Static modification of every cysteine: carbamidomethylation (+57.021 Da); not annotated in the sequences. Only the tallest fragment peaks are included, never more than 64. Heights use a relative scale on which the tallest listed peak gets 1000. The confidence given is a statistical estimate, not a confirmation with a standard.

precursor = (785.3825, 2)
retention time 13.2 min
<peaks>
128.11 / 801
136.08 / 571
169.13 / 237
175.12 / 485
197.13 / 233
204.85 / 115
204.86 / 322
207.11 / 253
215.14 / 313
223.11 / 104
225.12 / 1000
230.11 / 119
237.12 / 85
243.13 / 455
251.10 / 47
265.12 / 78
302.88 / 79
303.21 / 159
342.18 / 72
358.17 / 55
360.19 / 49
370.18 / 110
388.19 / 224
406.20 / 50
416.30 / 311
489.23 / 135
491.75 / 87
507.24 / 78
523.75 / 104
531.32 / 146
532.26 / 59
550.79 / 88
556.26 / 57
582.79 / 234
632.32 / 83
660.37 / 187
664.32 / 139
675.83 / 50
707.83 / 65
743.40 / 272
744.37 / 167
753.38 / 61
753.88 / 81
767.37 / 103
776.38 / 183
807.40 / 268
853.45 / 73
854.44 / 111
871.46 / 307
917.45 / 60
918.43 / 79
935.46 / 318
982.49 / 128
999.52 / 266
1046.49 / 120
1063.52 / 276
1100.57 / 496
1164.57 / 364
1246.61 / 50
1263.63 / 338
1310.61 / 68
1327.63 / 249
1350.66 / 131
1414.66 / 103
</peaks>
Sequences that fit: {"(ac)-LSYTQQM(ox)EDLKR": "90%"}
Modified residues: acetylation on the N-terminus and oxidation on M7; Formula: C66H108N18O24S; Monoisotopic mass: 1568.7505 Da; Mass error: -0.0 ppm; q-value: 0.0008; Organism: Mus musculus; Order not shown by the fragments: none
Fragment ions: a1 = 128.11, imm Y = 136.08, y1 = 175.12, a2 = 215.14, SY-CO internal = 223.11, b2-H2O = 225.12, TQ internal = 230.11, YT-CO internal = 237.12, b2 = 243.13, SY internal = 251.10, YT internal = 265.12, y2 = 303.21, TQQ internal = 358.17, b3-H2O = 388.19, b3 = 406.20, y3 = 416.30, b4-H2O = 489.23, b4 = 507.24, y8-NH3++ = 523.75, y4 = 531.32, y8++ = 532.26, y9-CH4SO++ = 550.79, y9++ = 582.79, y10-CH4SO++ = 632.32, y5 = 660.37, y10++ = 664.32, y11-CH4SO++ = 675.83, y11++ = 707.83, y6-CH4SO = 743.40, p-CH4SO++ = 753.38, p-CH4SO++ 13C = 753.88, p-H2O++ = 776.38, y6 = 807.40, y7-CH4SO = 871.46, y7-H2O = 917.45, y7-NH3 = 918.43, y7 = 935.46, y8-CH4SO = 999.52, y8-NH3 = 1046.49, y8 = 1063.52, y9-CH4SO = 1100.57, y9 = 1164.57, y10-CH4SO = 1263.63, y10-NH3 = 1310.61, y10 = 1327.63, y11-CH4SO = 1350.66, y11 = 1414.66

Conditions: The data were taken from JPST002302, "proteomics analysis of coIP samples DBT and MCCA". The sample comes from Mus musculus. Recorded for this sample: treatment: anti-MCCA antibody pull-down. Proteins were digested with trypsin. Data were collected with HCD fragmentation on Q Exactive.